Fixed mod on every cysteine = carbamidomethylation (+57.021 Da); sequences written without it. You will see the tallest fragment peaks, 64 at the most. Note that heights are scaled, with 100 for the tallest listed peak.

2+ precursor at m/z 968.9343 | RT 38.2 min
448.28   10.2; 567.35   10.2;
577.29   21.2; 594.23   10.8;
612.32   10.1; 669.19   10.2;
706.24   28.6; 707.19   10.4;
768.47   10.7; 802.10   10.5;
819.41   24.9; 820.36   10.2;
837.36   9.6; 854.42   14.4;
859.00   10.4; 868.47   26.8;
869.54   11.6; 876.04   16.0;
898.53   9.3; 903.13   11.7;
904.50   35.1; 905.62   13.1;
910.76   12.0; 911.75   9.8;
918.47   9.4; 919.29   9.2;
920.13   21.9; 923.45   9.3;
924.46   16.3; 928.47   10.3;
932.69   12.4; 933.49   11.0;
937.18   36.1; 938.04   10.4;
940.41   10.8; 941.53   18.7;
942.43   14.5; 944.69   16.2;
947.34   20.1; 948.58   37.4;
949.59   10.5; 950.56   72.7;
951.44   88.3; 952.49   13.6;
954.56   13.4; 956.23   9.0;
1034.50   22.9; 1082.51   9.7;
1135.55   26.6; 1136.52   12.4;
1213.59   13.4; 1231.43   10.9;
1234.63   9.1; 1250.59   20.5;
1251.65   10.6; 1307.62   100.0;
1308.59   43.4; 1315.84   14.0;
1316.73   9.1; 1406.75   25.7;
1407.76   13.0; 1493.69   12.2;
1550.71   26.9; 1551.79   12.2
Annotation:
448.28,y(3)
577.29,y(4)
612.32,b(9)-H2O
706.24,y(5)
707.19,y(5) iso1
819.41,y(6)
820.36,y(6) iso1
868.47,y(17)^2
940.41,y(19)^2
947.34,y(7)
1034.50,y(8)
1135.55,y(9)
1136.52,y(9) iso1
1213.59,b(15)-H2O
1231.43,b(15)
1250.59,y(10)
1251.65,y(10) iso1
1307.62,y(11)
1308.59,y(11) iso1
1406.75,y(12)
1407.76,y(12) iso1
1493.69,y(13)
1550.71,y(14)
1551.79,y(14) iso1
Suggested sequence: GGSGGAGSVGDTSQLEECIR
Estimated confidence: very strong
Calculated mass: 1935.8592 Da; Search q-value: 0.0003; From protein: Uncharacterized protein (CHLRE_01g022500v5, A8HPY0); Measured neutral mass: 1935.854 Da; Residues whose order the peaks leave open: G2-S3, G4-A6, C18-R20

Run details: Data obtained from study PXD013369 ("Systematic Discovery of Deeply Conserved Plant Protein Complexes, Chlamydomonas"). Organism of origin: Chlamydomonas reinhardtii. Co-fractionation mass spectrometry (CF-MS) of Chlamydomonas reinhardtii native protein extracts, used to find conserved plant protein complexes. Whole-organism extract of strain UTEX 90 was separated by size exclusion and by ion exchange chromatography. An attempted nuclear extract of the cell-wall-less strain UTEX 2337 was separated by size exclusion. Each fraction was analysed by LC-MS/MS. Enzymatic digestion was performed using trypsin. Spectra were acquired by CID fragmentation. Fragments were measured at unit resolution, so match them within 0.5 m/z.